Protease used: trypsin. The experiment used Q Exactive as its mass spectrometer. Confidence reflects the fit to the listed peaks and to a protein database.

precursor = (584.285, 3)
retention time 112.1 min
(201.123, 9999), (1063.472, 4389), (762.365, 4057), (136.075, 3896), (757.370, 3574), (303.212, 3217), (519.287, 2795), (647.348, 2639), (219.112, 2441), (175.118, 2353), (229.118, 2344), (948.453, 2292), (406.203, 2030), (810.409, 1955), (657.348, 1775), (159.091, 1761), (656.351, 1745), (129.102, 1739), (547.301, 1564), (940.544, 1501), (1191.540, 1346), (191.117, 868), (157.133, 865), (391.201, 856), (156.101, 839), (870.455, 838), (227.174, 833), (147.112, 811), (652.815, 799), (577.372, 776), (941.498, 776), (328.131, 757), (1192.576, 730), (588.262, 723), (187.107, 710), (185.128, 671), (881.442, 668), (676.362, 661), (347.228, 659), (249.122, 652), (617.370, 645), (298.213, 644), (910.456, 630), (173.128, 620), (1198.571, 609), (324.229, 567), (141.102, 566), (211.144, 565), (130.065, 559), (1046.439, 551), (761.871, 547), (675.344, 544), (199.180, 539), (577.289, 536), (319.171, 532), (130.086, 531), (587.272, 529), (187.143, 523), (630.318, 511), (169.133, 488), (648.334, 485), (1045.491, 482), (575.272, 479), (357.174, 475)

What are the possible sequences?
DIFALQDWSQEDKR - very high

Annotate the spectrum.
201.123	a2
1063.472	y8
762.365	y6
303.212	y2
175.118	y1
229.118	b2
948.453	y7
159.091	Imm-W
1191.540	y9
652.815	y10^2
1046.439	y8-NH3
761.871	y12^2
675.344	y5
587.272	y9-H2O^2
357.174	LQD internal

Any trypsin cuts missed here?
1 in total, after K13.

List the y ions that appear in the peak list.
y1, y2, y5, y6, y7, y8, y9, y10 and y12.

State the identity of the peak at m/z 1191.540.
m/z 1191.540 = y9; the last 9 residues (QDWSQEDKR), charge 1+.

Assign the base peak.
The identity of the m/z 201.123 peak is a2: the first 2 residues (DI), charge 1+, minus CO.